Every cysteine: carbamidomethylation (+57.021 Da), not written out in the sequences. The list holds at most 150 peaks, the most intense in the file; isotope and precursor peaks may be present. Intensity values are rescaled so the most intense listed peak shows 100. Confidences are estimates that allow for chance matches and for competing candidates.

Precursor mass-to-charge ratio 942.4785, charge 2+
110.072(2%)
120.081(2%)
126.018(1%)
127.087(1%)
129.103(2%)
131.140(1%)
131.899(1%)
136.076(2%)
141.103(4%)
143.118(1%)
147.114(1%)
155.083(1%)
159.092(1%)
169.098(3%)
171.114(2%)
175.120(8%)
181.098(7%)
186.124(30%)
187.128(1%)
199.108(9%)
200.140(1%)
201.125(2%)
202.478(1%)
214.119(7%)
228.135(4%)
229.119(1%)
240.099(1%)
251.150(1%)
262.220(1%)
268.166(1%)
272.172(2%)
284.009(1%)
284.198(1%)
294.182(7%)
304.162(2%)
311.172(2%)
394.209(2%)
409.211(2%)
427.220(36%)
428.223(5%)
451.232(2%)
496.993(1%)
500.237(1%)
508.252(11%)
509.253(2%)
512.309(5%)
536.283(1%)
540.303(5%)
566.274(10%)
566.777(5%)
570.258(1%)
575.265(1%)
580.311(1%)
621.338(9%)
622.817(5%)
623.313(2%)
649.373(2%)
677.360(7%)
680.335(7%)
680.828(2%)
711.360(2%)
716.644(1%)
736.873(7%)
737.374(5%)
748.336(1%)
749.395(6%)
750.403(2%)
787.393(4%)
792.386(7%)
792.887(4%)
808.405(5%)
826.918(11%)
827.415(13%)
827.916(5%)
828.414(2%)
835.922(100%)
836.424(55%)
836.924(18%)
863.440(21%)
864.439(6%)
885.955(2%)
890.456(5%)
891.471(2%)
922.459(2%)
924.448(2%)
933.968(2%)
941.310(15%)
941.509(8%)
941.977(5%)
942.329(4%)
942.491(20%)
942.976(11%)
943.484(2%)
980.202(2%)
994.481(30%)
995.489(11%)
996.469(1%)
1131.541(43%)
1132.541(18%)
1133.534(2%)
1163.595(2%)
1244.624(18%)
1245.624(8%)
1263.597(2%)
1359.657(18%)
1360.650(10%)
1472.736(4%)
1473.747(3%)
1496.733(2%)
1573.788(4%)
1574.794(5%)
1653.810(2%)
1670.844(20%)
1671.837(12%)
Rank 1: NVPTIDIHMNQIGFER
Est. probability: 0.99
Modified residues: none
Molecular formula: C82H130N24O25S
Share of listed intensity explained: 80%
Backbone bonds with an ion: 14 of 15
Protein: Procollagen-lysine,2-oxoglutarate 5-dioxygenase 1 (PLOD1, Q02809)
Protein positions: 595-610
Protein's organism: Homo sapiens
Precursor neutral mass: 1882.942 Da
Matched peaks:
835.92 → y14^2+
836.42 → y14^2+ M+1
1131.54 → y9
427.22 → PTID internal
994.48 → y8
186.12 → a2
863.44 → y7
1670.84 → y14
1132.54 → y9 M+1
1359.66 → y11
836.92 → y14^2+ M+2
1244.62 → y10
827.42 → y14-17^2+
1671.84 → y14 M+1
995.49 → y8 M+1
508.25 → y4
826.92 → y14-18^2+
1360.65 → y11 M+1
566.27 → y9^2+
199.11 → PT internal
621.34 → y5
1245.62 → y10 M+1
175.12 → y1
680.34 → y11^2+
214.12 → b2
677.36 → PTIDIH internal
736.87 → y12^2+
181.10 → PT-18 internal
749.40 → y6
864.44 → y7 M+1
540.30 → PTIDI internal
827.92 → y14-17^2+ M+1
428.22 → PTID internal M+1
622.82 → y10^2+
737.37 → y12^2+ M+1
566.78 → y9^2+ M+1
1574.79 → y13 M+1
787.39 → y13^2+
1573.79 → y13
1472.74 → y12
1473.75 → y12 M+1
171.11 → IG internal
933.97 → parent-17^2+
120.08 → immonium F
311.17 → b3
110.07 → immonium H
304.16 → y2
201.13 → ID-28 internal
623.31 → y10^2+ M+1
750.40 → y6 M+1
509.25 → y4 M+1
394.21 → b4-18
451.23 → y3
828.41 → y14-17^2+ M+2
1653.81 → y14-17
187.13 → a2 M+1
229.12 → ID internal
251.15 → IH internal
143.12 → IG-28 internal

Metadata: The origin of the sample is Homo sapiens. Fragmented by HCD.